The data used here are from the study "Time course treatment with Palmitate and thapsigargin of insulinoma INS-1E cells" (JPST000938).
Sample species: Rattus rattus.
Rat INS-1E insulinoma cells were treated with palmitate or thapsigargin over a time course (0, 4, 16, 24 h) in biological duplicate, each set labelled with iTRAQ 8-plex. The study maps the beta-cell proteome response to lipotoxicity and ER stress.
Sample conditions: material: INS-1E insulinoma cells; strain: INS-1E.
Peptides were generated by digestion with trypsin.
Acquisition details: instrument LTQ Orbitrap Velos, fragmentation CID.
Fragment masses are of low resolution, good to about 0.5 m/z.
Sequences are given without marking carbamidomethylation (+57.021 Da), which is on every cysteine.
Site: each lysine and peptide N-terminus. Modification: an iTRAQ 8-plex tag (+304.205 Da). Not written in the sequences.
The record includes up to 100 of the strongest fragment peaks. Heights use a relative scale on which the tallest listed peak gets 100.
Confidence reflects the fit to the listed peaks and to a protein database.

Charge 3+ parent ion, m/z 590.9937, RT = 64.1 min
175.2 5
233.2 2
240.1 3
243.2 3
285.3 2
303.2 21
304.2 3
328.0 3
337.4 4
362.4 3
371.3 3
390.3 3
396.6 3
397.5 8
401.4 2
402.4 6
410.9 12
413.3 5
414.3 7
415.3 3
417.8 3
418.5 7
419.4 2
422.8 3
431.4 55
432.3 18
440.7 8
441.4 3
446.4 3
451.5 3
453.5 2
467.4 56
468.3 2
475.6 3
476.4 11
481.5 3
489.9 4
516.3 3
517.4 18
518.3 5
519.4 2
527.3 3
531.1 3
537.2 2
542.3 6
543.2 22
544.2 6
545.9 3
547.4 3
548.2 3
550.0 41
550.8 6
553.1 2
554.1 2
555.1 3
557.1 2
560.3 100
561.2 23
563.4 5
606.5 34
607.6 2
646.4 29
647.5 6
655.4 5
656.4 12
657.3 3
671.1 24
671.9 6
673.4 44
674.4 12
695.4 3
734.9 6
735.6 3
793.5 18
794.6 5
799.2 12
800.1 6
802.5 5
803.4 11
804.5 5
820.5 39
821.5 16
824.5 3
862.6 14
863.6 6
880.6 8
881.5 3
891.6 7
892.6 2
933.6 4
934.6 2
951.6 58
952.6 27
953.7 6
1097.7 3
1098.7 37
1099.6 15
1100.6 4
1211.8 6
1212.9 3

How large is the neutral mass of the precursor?
1769.959 Da, where the mass equals 3 times (m/z − 1.00728).

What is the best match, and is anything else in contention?
LVEFSAFLEQQR [firm]

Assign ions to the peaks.
175.2 y1, 303.2 y2, 431.4 y3, 560.3 y4, 673.4 y5, 820.5 y6, 410.9 y6++, 891.6 y7, 446.4 y7++, 489.9 y8++, 563.4 y9++, 517.4 b2, 646.4 b3, 793.5 b4, 880.6 b5, 951.6 b6, 476.4 b6++, 1098.7 b7, 550.0 b7++, 1211.8 b8, 606.5 b8++, 671.1 b9++, 799.2 b11++, 414.3 y3-NH3, 542.3 y4-H2O, 543.2 y4-NH3, 655.4 y5-H2O, 656.4 y5-NH3, 803.4 y6-NH3, 862.6 b5-H2O, 933.6 b6-H2O, 467.4 b6-H2O++, 390.3 a1, 432.3 y3 iso1, 518.3 b2 iso1, 544.2 y4-NH3 iso1, 561.2 y4 iso1, 647.5 b3 iso1, 657.3 y5-NH3 iso1, 674.4 y5 iso1, 794.6 b4 iso1, 804.5 y6-NH3 iso1, 821.5 y6 iso1, 863.6 b5-H2O iso1, 881.5 b5 iso1, 892.6 y7 iso1, 934.6 b6-H2O iso1, 952.6 b6 iso1, 1099.6 b7 iso1, 1212.9 b8 iso1

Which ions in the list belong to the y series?
y1, y2, y3, y4, y5, y6, y7, y8 and y9.

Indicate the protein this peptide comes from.
TEA domain transcription factor 1 (Tead1, A0A0G2K2N3, Rattus norvegicus), residues 243 to 254.